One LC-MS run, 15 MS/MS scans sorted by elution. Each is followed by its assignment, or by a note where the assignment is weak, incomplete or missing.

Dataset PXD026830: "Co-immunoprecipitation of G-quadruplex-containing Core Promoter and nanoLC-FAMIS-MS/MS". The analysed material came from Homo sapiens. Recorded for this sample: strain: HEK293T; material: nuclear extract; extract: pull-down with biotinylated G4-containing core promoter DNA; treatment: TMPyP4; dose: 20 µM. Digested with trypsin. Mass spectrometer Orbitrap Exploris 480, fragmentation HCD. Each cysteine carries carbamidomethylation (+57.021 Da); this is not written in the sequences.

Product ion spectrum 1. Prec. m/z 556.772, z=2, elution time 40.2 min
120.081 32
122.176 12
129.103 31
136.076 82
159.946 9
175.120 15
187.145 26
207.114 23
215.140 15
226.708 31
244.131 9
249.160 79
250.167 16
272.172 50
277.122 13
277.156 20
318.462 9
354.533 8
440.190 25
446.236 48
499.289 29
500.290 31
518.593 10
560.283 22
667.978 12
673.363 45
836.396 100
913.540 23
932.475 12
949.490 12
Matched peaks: 175.120 [y(1) +R], 446.236 [y(4) +PSS], 560.283 [y(5) +N], 673.363 [y(6) +L], 836.396 [y(7) +M(+31.99)], 949.490 [y(8) +I], 277.156 [b(2) +YI], 440.190 [b(3) +M(+31.99)], 932.475 [y(8)-17], 249.160 [a(2)], 277.122 [int. IM(+31.99)], 136.076 [imm Y]
Assignment: YIM(+31.99)LNPSSR - probable

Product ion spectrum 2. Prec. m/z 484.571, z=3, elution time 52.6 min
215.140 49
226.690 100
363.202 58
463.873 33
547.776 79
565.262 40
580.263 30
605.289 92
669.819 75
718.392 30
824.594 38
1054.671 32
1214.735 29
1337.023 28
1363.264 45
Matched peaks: 363.202 [y(3) +STR], 565.262 [y(5) +SD], 605.289 [y(11)^2], 669.819 [y(12)^2 +E], 580.263 [b(5)], 215.140 [a(2)]
Assignment: IEDVTPIPSDSTR + a sodium ion in place of a proton (+21.982 Da) (site open) - uncertain

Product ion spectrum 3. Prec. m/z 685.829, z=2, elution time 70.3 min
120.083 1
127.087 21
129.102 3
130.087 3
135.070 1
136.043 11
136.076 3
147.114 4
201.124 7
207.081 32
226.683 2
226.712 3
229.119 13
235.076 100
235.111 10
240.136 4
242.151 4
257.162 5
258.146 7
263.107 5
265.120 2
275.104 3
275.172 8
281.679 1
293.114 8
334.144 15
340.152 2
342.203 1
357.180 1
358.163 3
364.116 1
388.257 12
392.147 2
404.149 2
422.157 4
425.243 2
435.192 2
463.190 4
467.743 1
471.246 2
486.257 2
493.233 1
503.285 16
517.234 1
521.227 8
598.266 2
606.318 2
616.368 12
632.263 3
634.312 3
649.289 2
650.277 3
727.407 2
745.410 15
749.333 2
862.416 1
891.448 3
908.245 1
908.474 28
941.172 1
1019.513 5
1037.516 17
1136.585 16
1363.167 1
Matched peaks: 147.114 [y(1) +K], 275.172 [y(2) +Q], 388.257 [y(3) +L], 503.285 [y(4) +D], 616.368 [y(5) +I], 745.410 [y(6) +E], 908.474 [y(7) +Y], 1037.516 [y(8) +E], 1136.585 [y(9) +V], 235.076 [b(2) +AM(+31.99)], 334.144 [b(3) +V], 463.190 [b(4) +E], 129.102 [y(1)-18], 130.087 [y(1)-17], 257.162 [y(2)-18], 258.146 [y(2)-17], 486.257 [y(4)-17], 727.407 [y(6)-18], 891.448 [y(7)-17], 1019.513 [y(8)-18], 207.081 [a(2)], 435.192 [a(4)], 201.124 [int. VE-28], 229.119 [int. VE], 235.111 [int. M(+31.99)V-28], 242.151 [int. LQ], 263.107 [int. M(+31.99)V], 265.120 [int. EY-28], 275.104 [int. EY-18], 293.114 [int. EY], 340.152 [int. EID-18], 342.203 [int. IDL], 357.180 [int. DLQ], 358.163 [int. EID], 392.147 [int. M(+31.99)VE], 404.149 [int. EYE-18], 422.157 [int. EYE], 471.246 [int. EIDL], 521.227 [int. VEYE], 136.076 [imm Y]
Assignment: AM(+31.99)VEYEIDLQK - probable

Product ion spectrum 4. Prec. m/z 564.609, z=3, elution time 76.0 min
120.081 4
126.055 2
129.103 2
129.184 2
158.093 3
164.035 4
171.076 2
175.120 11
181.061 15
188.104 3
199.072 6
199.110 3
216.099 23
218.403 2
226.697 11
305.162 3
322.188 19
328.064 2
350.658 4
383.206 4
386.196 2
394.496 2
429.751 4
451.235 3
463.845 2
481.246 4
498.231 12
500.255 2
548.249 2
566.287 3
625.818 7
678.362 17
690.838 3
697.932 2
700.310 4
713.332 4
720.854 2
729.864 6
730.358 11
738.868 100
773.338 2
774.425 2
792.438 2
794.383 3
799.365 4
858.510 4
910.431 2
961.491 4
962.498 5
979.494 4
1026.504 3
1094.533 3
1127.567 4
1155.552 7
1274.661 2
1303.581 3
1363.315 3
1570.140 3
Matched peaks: 175.120 [y(1) +R], 322.188 [y(2) +F], 451.235 [y(3) +E], 678.362 [y(5) +LN], 979.494 [y(7) +W(+15.99)V], 1094.533 [y(8) +D], 625.818 [y(9)^2 +R], 738.868 [y(11)^2 +PE], 216.099 [b(2) +SQ], 713.332 [b(6)], 1127.567 [b(9) +W(+15.99)VL], 158.093 [y(1)-17], 305.162 [y(2)-17], 548.249 [y(4)-17], 961.491 [y(7)-18], 481.246 [y(7)-18^2], 729.864 [y(11)-18^2], 730.358 [y(11)-17^2], 794.383 [y(12)-17^2], 199.072 [b(2)-17], 188.104 [a(2)], 383.206 [int. PER], 498.231 [int. PERD], 700.310 [int. PERDW(+15.99)], 120.081 [imm F], 962.498 [y(7)-18 M+1]
Assignment: SQPERDW(+15.99)VLNEFR - favoured

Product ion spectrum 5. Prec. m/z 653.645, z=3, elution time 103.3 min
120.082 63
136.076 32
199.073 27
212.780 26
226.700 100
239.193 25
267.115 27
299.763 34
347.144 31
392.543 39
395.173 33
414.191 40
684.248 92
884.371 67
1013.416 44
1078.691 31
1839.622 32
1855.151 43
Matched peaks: 395.173 [y(3) +GM(+31.99)R], 684.248 [y(5) +CE], 884.371 [y(7) +SL], 1013.416 [y(8) +E], 120.082 [imm F]
Assignment: EKFEILSVESLCEGM(+31.99)R - uncertain

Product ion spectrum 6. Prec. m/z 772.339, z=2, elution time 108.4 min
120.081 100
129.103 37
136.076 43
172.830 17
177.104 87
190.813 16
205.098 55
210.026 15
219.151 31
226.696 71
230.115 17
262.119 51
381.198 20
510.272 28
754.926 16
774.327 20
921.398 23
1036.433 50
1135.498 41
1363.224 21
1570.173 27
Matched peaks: 774.327 [y(7)], 921.398 [y(8) +F], 1036.433 [y(9) +D], 1135.498 [y(10) +V], 205.098 [b(2) +GF], 262.119 [b(3) +G], 129.103 [y(1)-18], 177.104 [a(2)], 120.081 [imm F]
Assignment: GFGFVDFNS(-18.01)EEDAK - outside chance; alternatively GFGFVDFNSEED(-18.01)AK - outside chance; alternatively GFGFVDFNSE(-18.01)EDAK - outside chance; alternatively GFGFVDFNSEE(-18.01)DAK - outside chance

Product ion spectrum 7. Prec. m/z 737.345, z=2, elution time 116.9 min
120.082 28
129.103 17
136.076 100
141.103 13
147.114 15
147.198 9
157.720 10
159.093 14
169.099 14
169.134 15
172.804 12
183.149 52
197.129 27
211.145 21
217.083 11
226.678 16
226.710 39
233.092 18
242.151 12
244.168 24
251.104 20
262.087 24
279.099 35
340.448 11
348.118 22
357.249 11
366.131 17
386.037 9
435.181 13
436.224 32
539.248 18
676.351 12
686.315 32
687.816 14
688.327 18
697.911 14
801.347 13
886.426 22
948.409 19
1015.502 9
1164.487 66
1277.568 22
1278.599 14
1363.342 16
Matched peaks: 147.114 [y(1) +K], 539.248 [y(4) +SW(+31.99)S], 686.315 [y(5) +F], 801.347 [y(6) +D], 948.409 [y(7) +F], 1164.487 [y(9) +SE], 1277.568 [y(10) +L], 687.816 [y(11)^2 +P], 197.129 [b(2) +VP], 129.103 [y(1)-18], 435.181 [y(3)-17], 169.134 [a(2)], 120.082 [imm F], 159.093 [imm W]
Assignment: VPLSEFDFSW(+31.99)SK - probable

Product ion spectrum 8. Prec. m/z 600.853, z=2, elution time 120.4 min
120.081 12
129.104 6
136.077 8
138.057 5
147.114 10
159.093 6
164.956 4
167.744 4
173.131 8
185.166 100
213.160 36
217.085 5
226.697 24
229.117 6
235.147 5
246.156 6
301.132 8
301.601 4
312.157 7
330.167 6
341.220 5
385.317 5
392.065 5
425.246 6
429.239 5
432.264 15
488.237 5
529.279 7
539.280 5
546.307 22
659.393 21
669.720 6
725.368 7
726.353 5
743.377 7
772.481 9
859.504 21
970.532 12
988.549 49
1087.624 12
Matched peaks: 147.114 [y(1) +K], 432.264 [y(3) +WV], 546.307 [y(4) +N], 659.393 [y(5) +L], 772.481 [y(6) +I], 859.504 [y(7) +S], 988.549 [y(8) +E], 1087.624 [y(9) +V], 213.160 [b(2) +IV], 429.239 [b(4) +ES], 129.104 [y(1)-18], 529.279 [y(4)-17], 970.532 [y(8)-18], 185.166 [a(2)], 217.085 [int. ES], 301.132 [int. NW], 312.157 [int. ESI-18], 330.167 [int. ESI], 341.220 [int. ILN], 159.093 [imm W]
Assignment: IVESILNWVK - secure

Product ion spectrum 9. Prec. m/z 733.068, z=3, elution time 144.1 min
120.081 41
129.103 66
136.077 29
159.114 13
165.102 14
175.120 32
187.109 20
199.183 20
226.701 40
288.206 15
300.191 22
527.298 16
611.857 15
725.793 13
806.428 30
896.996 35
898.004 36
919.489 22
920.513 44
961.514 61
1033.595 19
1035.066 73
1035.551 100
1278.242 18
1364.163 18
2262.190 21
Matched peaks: 175.120 [y(1) +R], 288.206 [y(2) +I], 896.996 [y(16)^2], 961.514 [y(17)^2 +E], 1035.066 [y(18)^2 +F], 120.081 [imm F]
Assignment: KFESEILEAISQNSVVIIR, carrying a sodium ion in place of a proton (+21.982 Da) at an undetermined site - uncertain

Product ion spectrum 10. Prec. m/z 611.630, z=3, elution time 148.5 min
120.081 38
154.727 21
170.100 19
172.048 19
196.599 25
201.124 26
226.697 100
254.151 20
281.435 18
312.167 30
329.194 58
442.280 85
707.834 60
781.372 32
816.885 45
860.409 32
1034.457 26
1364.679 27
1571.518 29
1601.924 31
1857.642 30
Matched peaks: 329.194 [y(3) +PGR], 442.280 [y(4) +I], 707.834 [y(12)^2], 781.372 [y(13)^2 +F], 816.885 [y(14)^2 +A], 860.409 [y(15)^2 +S], 201.124 [b(2) +LS], 312.167 [y(3)-17], 254.151 [b(3)-18], 120.081 [imm F]
Assignment: LSAFFGNCPIFDIPGR + a sodium ion in place of a proton (+21.982 Da) (site open) - uncertain

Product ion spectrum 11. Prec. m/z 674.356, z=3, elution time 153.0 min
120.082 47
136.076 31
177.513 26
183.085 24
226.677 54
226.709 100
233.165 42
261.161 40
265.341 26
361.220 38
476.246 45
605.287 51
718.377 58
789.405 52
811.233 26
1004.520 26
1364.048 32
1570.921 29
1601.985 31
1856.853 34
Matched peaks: 361.220 [y(3) +VSR], 476.246 [y(4) +D], 605.287 [y(5) +E], 789.405 [y(7) +AL], 1004.520 [y(9) +SQ], 261.161 [b(2) +IF], 718.377 [b(6)], 233.165 [a(2)], 120.082 [imm F]
Assignment: IFLNTEVSLSQALEDVSR - probable

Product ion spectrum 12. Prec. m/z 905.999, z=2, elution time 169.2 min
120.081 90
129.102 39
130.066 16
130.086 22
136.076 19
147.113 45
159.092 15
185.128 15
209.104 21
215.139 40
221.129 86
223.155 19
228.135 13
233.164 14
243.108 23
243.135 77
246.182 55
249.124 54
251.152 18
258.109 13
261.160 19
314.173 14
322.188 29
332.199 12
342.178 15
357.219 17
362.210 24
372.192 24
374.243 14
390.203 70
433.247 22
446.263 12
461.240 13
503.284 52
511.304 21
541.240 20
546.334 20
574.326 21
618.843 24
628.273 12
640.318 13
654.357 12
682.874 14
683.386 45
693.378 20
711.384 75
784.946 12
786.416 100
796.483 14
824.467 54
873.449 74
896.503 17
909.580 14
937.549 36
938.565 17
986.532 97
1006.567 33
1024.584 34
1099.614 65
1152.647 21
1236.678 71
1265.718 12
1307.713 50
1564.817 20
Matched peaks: 147.113 [y(1) +K], 711.384 [y(6)], 824.467 [y(7) +L], 261.160 [b(2) +IF], 362.210 [b(3) +T], 986.532 [b(9)], 1099.614 [b(10) +L], 129.102 [y(1)-18], 130.086 [y(1)-17], 693.378 [y(6)-18], 654.357 [b(6)-18], 233.164 [a(2)], 896.503 [parent-18^2], 120.081 [imm F]
Assignment: IFTVNPKGELVQEHAK isolated at M+1 - uncertain

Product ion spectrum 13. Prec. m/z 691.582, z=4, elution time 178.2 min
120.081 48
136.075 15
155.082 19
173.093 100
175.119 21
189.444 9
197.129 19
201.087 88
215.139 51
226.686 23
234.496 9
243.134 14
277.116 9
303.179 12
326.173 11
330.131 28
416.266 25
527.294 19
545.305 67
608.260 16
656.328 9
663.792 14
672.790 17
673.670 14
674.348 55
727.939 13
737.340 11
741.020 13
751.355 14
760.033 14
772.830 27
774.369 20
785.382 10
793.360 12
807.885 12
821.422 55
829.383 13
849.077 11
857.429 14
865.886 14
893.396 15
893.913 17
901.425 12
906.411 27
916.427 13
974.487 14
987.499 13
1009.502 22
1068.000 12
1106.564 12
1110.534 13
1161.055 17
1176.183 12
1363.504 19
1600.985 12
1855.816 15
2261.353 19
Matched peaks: 175.119 [y(1) +R], 303.179 [y(2) +Q], 416.266 [y(3) +L], 545.305 [y(4) +E], 674.348 [y(5) +E], 821.422 [y(6) +F], 1009.502 [y(17)^2], 1110.534 [y(19)^2 +SD], 1161.055 [y(20)^2 +T], 201.087 [b(2) +AE], 330.131 [b(3) +E], 527.294 [y(4)-18], 173.093 [a(2)], 197.129 [int. IT-18], 215.139 [int. IT], 243.134 [int. EI], 120.081 [imm F], 136.075 [imm Y]
Assignment: AEEITSDAAYVIQDLATLFEELQR + a calcium ion in place of two protons (+37.947 Da) (site open) - probable

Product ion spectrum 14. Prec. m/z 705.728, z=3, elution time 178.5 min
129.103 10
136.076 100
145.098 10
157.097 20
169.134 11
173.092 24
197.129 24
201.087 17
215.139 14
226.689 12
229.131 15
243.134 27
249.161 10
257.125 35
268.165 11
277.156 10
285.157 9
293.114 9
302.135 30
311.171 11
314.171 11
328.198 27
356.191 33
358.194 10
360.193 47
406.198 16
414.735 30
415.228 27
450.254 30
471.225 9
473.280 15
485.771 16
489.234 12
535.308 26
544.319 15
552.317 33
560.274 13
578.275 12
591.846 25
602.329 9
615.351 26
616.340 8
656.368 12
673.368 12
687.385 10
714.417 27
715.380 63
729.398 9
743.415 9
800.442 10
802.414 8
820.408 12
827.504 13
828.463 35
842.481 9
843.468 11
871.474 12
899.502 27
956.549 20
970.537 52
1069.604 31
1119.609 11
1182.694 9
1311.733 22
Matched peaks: nothing assigned
Assignment: unidentified

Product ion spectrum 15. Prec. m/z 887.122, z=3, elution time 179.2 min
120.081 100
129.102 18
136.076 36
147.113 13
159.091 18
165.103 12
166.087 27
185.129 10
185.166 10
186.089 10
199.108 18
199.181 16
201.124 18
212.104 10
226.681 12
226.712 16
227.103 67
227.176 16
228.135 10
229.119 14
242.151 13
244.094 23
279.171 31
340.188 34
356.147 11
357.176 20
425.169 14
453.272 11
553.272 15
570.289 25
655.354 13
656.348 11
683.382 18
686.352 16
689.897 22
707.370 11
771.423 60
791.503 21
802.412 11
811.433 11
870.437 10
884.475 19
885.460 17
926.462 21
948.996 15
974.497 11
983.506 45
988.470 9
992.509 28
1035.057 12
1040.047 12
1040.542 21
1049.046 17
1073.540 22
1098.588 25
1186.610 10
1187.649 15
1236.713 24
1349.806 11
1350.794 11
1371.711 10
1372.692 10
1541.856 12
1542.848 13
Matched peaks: 166.087 [y(1) +F], 279.171 [y(2) +L], 229.119 [b(2) +LD], 357.176 [b(3) +Q], 570.289 [b(6) +GGV], 683.382 [b(7) +I], 811.433 [b(8) +Q], 926.462 [b(9) +D], 1073.540 [b(10) +F], 1186.610 [b(11) +I], 1371.711 [b(13) +NA], 802.412 [y(7)-17], 553.272 [b(6)-17], 201.124 [a(2)], 340.188 [int. PEL], 453.272 [int. PELL], 120.081 [imm F]
Assignment: LDQGGVIQDFINALDQLSNPELLF - probable